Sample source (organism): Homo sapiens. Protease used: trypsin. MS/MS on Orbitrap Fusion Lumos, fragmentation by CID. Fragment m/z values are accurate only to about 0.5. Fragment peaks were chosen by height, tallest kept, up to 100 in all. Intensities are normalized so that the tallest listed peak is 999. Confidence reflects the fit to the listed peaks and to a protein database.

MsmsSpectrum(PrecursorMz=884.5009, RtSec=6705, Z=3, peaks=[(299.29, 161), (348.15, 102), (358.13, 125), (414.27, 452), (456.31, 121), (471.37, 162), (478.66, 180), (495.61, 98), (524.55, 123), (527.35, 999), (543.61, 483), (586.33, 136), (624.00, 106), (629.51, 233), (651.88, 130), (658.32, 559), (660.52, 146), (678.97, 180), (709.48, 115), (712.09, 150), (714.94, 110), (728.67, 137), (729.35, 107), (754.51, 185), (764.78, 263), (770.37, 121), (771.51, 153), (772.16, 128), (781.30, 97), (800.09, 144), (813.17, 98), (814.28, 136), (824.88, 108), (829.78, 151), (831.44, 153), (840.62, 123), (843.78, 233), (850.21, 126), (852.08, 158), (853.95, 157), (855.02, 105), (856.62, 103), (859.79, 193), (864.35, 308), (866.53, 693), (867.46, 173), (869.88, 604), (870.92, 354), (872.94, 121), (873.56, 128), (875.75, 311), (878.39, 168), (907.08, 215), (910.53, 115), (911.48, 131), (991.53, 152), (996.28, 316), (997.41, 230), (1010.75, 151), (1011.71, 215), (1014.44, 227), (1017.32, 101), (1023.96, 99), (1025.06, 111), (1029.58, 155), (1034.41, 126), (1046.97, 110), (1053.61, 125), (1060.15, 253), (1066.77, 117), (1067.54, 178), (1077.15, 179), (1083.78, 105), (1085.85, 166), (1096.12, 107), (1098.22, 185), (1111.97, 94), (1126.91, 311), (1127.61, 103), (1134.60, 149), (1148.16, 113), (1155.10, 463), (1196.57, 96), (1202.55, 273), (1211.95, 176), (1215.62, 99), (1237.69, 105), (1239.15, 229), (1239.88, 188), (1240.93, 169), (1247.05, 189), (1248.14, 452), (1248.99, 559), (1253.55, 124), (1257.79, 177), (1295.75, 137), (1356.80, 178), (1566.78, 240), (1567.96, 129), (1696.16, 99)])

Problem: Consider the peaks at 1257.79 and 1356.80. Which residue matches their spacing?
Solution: The residue matching the gap of 99.01 is valine (V), residue mass 99.07.

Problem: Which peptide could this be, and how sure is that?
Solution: (tmt)-IGGPATQGPGMVVGDELK(tmt)TPIR
Confidence: 99%

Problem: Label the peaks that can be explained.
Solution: 543.61 (y7++), 629.51 (y9++), 678.97 (y10++), 728.67 (y11++), 911.48 (b8), 991.53 (b9-NH3), 1014.44 (y17++), 1083.78 (b18++), 1085.85 (y7), 1098.22 (y19++), 1126.91 (y20++), 1155.10 (y21++), 1196.57 (b11), 1239.15 (b21++), 1257.79 (y9), 1295.75 (b12), 1356.80 (y10), 1566.78 (b15), 1567.96 (b15 M+1)